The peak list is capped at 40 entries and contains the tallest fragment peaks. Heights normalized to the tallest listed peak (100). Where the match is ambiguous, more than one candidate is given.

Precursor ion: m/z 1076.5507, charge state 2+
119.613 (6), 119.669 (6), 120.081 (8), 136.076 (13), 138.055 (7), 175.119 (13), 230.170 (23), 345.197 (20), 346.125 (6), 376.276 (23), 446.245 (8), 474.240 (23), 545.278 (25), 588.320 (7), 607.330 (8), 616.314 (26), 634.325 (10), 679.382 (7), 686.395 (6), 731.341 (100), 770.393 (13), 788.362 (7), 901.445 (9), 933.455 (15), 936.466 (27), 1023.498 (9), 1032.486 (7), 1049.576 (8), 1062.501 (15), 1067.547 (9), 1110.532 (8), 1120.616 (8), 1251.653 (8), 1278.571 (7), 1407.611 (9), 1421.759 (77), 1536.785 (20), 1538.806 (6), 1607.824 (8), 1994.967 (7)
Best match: [TMT6plex]-DEAAN[Deamidated]GLMASYLAQAGLAR (0.99)
Modified residues: a TMT 6/10/11-plex tag on the N-terminus and deamidation on N5; Mass error: +1.6 ppm; Intensity explained: 69%; Bond coverage: 11 of 18; Protein: Collectin-11 (Colec11, Q3SXB8); Protein's organism: Mus musculus; Observed mass: 2151.087 Da
Peak annotations: 136.08 (Y immonium) | 175.12 (y1) | 230.17 (tag ion) | 345.20 (b1) | 446.25 (a2) | 474.24 (b2) | 545.28 (b3) | 588.32 (a4) | 616.31 (b4) | 686.40 (y7) | 731.34 (b5) | 788.36 (b6) | 901.45 (b7) | 1032.49 (b8) | 1049.58 (y10) | 1067.55 (precursor-H2O²⁺) | 1120.62 (y11) | 1251.65 (y12) | 1421.76 (y14) | 1536.79 (y15) | 1607.82 (y16)

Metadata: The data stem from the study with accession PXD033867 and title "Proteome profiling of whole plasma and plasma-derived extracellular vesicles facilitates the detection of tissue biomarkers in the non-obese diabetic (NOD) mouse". The sample material stems from Mus musculus. Plasma depleted of albumin, transferrin and IgG, TMT 10-plex labelled, peptides fractionated by HiRIEF (IPG 3-10), then LC-MS/MS on Q Exactive HF. Sample conditions: strain: NOD; fraction: HiRIEF fraction 02. Proteins were subjected to digestion with trypsin. The instrument in this experiment was Q Exactive HF; ions were fragmented by HCD.